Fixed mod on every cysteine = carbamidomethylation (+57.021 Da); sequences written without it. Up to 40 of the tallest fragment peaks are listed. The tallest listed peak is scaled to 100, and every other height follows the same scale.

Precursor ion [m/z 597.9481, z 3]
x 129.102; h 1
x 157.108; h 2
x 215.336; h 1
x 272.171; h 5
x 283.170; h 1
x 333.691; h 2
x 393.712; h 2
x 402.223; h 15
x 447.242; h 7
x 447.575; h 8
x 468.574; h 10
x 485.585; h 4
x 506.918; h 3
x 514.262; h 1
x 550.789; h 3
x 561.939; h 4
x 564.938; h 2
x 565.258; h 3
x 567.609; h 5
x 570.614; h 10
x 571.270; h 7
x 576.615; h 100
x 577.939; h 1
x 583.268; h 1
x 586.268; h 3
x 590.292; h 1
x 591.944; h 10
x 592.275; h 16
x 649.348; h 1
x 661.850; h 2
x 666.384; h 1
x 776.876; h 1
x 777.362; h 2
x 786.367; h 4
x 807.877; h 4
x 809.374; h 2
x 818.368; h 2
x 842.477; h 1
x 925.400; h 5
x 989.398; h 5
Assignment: GTDDM(+15.99)RAPEHTHRPR [probable]
Modifications: oxidation on M5 | Molecular formula: C71H114N28O25S | Monoisotopic mass: 1790.8231 Da | Precursor error: -0.3 ppm | Cleavages seen: 7 of 14 | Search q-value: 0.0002 | Protein's organism: Nasonia vitripennis | Observed mass: 1790.822 Da
Peak annotations:
  157.108 y1-H2O
  272.171 y2
  283.170 y4(2+)
  333.691 y5(2+)
  393.712 y6-NH3(2+)
  402.223 y6(2+)
  506.918 y12(3+)
  550.789 y9(2+)
  576.615 precursor-CH4SO(3+)
  591.944 precursor-H2O(3+)
  592.275 precursor-NH3(3+)
  649.348 y5-NH3
  666.384 y5
  809.374 b14(2+)
  925.400 b9-CH4SO
  989.398 b9

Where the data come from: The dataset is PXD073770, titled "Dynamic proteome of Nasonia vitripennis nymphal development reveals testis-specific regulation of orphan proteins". The sample comes from Nasonia vitripennis. Digestion of the proteins employed trypsin. The data come from Q Exactive HF.